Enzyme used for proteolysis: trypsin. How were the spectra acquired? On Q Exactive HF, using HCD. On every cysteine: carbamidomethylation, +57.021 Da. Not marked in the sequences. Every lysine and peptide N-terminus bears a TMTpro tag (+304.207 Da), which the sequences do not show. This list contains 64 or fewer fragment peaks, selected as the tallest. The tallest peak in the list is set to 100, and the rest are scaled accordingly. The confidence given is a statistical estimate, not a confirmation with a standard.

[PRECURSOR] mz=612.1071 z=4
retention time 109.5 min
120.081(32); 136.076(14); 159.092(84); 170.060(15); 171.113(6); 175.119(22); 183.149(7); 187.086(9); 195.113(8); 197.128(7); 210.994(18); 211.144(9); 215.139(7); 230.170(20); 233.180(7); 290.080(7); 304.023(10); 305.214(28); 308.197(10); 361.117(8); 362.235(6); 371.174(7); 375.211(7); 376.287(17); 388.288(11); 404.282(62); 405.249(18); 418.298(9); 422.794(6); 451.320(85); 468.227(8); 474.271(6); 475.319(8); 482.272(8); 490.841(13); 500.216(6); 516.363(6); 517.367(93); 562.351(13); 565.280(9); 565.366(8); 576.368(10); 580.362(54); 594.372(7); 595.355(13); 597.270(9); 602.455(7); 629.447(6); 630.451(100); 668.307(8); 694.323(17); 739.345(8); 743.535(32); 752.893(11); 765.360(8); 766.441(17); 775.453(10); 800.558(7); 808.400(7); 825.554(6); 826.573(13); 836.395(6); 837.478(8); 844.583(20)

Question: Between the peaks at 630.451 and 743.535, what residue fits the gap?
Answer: Between the peaks lies a gap of 113.084, matching leucine or isoleucine (L/I), for which the residue mass is 113.084.

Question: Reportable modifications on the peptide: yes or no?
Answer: No modifications to list.

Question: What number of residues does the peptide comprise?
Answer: 16 residues long.

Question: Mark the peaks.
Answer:
y1 +K: 451.32
y2 +E: 580.36
y3 +W: 766.44
y4 +A: 837.48
y10(2+): 752.89
b1 +V: 404.28
b2 +I: 517.37
b3 +L: 630.45
b4 +I: 743.54
b5 +T: 844.58
y2-H2O: 562.35
y3-NH3(2+): 375.21
b5-H2O: 826.57
a1: 376.29
a3: 602.46
int(PL-CO): 183.15
int(PP): 195.11
int(IT-H2O): 197.13
int(PL): 211.14
int(IT): 215.14
int(CE): 290.08
int(PPL): 308.20
int(CEA): 361.12
int(PLC): 371.17
int(PPPL): 405.25
int(PPLC): 468.23
int(PLCE): 500.22
int(PPPLC): 565.28
int(PPLCE): 597.27
int(PPLCEA): 668.31
int(PPPLCE): 694.32
Imm-W: 159.09
cleaved tag: 305.21

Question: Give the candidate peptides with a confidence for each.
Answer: VILITPPPLCEAAWEK
Posterior probability: 99%

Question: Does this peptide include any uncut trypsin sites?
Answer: It has none.

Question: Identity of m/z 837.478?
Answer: The signal at m/z 837.478 corresponds to y4, namely the last 4 residues (AWEK), charge 1+.

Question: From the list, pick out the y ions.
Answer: y1, y2, y3, y4 and y10.